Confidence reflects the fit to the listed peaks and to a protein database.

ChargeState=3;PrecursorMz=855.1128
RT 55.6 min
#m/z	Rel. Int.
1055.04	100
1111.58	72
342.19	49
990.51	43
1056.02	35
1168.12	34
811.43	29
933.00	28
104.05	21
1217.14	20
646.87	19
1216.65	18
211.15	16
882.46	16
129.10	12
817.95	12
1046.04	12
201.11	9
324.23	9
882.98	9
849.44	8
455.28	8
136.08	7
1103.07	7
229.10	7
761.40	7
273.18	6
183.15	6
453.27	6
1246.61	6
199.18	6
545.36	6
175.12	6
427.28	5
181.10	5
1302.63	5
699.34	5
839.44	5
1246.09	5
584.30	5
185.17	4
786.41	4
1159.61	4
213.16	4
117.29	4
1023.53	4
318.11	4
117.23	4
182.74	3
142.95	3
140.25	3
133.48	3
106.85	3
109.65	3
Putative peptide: MPLIEDTEINDYVTGLVDRLTR [confident]
Modified residues: none
Elemental formula: C111H183N29O38S
Theoretical neutral mass: 2562.3000 Da
Precursor mass error: +6.5 ppm
Bonds covered: 12 of 21
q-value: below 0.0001
Protein match: Peptidase M48 (C3Y92_07035, A0A4P6HPC3)
Observed mass: 2562.317 Da
Stretches of unproven order: N10-D11, Y12-D18, R19-T21
Identified fragments:
| m/z | ion |
|---|---|
| 1055.04 | y18^2 |
| 1111.58 | y19^2 |
| 342.19 | b3 |
| 990.51 | y17^2 |
| 1168.12 | y20^2 |
| 811.43 | y21^3 |
| 933.00 | y16^2 |
| 104.05 | immonium M |
| 646.87 | y11^2 |
| 1216.65 | y21^2 |
| 211.15 | int PL |
| 882.46 | y15^2 |
| 817.95 | y14^2 |
| 1046.04 | y18-H2O^2 |
| 201.11 | a2 |
| 324.23 | int PLI |
| 849.44 | p-NH3^3 |
| 455.28 | b4 |
| 136.08 | immonium Y |
| 1103.07 | y19-NH3^2 |
| 229.10 | b2 |
| 761.40 | y13^2 |
| 273.18 | y4^2 |
| 183.15 | int PL-CO |
| 453.27 | int PLIE |
| 545.36 | y4 |
| 175.12 | y1 |
| 427.28 | a4 |
| 699.34 | b6 |
| 584.30 | b5 |
| 185.17 | int LV-CO |
| 1159.61 | y20-NH3^2 |
| 213.16 | int LV |

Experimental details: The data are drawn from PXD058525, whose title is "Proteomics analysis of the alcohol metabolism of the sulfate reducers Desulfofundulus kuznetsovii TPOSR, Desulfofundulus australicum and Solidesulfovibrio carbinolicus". The sample: material: cells; genotype: wild type; treatment: electron donor: methanol; dose: 20 mM; medium: sulfate basal medium with cobalt and vitamin B12; time: mid-exponential phase. Peptides were produced with trypsin as the protease. The peptide ions were fragmented by HCD; the mass spectrometer was Orbitrap Exploris 480.